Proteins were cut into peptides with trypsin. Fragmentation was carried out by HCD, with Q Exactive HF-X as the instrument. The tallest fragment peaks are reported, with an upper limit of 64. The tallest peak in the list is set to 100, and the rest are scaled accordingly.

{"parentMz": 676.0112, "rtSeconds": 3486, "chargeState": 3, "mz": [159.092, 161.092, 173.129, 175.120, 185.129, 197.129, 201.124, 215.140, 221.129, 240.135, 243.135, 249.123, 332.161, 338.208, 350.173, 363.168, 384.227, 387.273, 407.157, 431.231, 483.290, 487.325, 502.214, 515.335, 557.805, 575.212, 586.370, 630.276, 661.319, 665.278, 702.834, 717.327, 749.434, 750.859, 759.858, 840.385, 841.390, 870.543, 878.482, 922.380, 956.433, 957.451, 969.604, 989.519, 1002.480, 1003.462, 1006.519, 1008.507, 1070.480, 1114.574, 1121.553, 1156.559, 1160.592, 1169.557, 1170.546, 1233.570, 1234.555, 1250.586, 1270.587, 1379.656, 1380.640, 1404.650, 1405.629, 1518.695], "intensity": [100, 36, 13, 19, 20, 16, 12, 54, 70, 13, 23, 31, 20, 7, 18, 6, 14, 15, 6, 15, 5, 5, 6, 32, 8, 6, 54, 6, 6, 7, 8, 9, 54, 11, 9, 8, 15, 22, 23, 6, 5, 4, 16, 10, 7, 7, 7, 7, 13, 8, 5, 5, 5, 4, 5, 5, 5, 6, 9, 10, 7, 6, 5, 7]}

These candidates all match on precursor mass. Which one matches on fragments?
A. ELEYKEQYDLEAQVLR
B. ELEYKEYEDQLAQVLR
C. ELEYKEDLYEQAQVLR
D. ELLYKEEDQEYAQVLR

D, that is, ELLYKEEDQEYAQVLR. b and y ions matched: 5 for A, 5 for B, 6 for C and 11 for D.

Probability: 0.99
Explained peaks: y1 at 175.120, a2 at 215.140, b2 at 243.135, b3-H2O at 338.208, int. YAQ at 363.168, y3 at 387.273, y7-NH3++ at 431.231, int. KEED at 502.214, y4 at 515.335, y5 at 586.370, y6 at 749.434, y7 at 878.482, y8-NH3 at 989.519, b8-H2O at 1002.480, b8-NH3 at 1003.462, y8 at 1006.519, y9 at 1121.553, y10-NH3 at 1233.570, y10 at 1250.586, y11 at 1379.656